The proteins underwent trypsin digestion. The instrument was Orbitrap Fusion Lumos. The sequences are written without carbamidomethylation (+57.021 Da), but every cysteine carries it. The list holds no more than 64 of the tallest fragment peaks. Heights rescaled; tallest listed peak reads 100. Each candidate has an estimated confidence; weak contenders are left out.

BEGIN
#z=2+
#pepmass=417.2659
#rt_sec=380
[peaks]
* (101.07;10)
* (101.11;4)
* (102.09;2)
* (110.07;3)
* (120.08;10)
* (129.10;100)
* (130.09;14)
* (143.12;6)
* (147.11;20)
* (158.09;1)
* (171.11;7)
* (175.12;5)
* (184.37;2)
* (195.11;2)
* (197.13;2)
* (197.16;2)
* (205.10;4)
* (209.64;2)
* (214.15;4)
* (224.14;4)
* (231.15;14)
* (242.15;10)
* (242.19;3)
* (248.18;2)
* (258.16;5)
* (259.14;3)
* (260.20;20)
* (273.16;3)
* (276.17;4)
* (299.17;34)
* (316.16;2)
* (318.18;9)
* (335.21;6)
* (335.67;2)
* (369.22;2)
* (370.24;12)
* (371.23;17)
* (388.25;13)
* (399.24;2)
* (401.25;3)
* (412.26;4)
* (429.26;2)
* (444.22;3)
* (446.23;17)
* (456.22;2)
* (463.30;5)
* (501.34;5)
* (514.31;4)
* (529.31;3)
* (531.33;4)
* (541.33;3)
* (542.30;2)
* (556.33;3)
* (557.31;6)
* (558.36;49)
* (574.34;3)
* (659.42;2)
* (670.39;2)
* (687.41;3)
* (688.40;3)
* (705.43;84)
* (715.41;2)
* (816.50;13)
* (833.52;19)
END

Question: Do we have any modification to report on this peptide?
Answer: No reportable modification.

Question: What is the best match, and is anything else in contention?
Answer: KFGIQLK
Confidence in the match: 99%

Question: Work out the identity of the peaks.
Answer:
  101.07 Q immonium
  101.11 a1+
  120.08 F immonium
  129.10 y1-H2O+
  130.09 y1-NH3+
  143.12 int(GI-CO)
  147.11 y1+
  171.11 int(GI)
  205.10 int(FG)
  214.15 int(IQ-CO)
  242.15 int(IQ)
  242.19 y2-H2O+
  248.18 a2+
  258.16 b2-H2O+
  259.14 b2-NH3+
  260.20 y2+
  276.17 b2+
  299.17 int(GIQ)
  316.16 b3-NH3+
  318.18 int(FGI)
  335.21 b6-H2O++
  370.24 y3-H2O+
  371.23 y3-NH3+
  388.25 y3+
  412.26 int(GIQL)
  501.34 y4+
  541.33 y5-NH3+
  556.33 b5-H2O+
  557.31 b5-NH3+
  558.36 y5+
  574.34 b5+
  659.42 a6+
  670.39 b6-NH3+
  687.41 b6+
  688.40 y6-NH3+
  705.43 y6+
  833.52 prec+

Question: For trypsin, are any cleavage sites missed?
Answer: Cleavage did not occur after K1; the total is 1.

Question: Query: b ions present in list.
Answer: b2, b5 and b6.